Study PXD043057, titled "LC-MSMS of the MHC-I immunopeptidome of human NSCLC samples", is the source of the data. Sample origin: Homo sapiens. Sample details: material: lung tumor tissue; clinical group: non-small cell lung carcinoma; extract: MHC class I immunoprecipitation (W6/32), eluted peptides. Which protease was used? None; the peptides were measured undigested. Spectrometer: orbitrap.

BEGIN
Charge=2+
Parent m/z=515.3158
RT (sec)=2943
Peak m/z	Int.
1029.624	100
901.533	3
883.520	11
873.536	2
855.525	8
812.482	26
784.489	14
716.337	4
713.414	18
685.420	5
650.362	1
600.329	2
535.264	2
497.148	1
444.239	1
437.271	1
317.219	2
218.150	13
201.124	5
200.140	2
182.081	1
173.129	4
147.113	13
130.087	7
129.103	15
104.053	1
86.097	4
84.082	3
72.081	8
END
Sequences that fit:
#1 GVMRVGLVAK	99%
Mods: none
Error: +0.6 ppm
Share of listed intensity explained: 94%
Protein match: Interleukin enhancer-binding factor 3 (ILF3, Q12906)
Protein positions: 91-100
Residues whose order the peaks leave open: G1-V2, M3-R4, V5-G6
Labelled peaks: {"1029.624": "p", "812.482": "b8", "713.414": "b7", "129.103": "a2", "784.489": "a8", "147.113": "y1", "218.150": "y2", "883.520": "b9", "72.081": "immonium V", "855.525": "a9", "130.087": "y1-NH3", "685.420": "a7", "201.124": "y2-NH3", "86.097": "immonium L/I", "84.082": "immonium K-NH3", "200.140": "y2-H2O", "873.536": "y8", "600.329": "b6", "317.219": "y3", "104.053": "immonium M", "444.239": "b4", "437.271": "y8++"}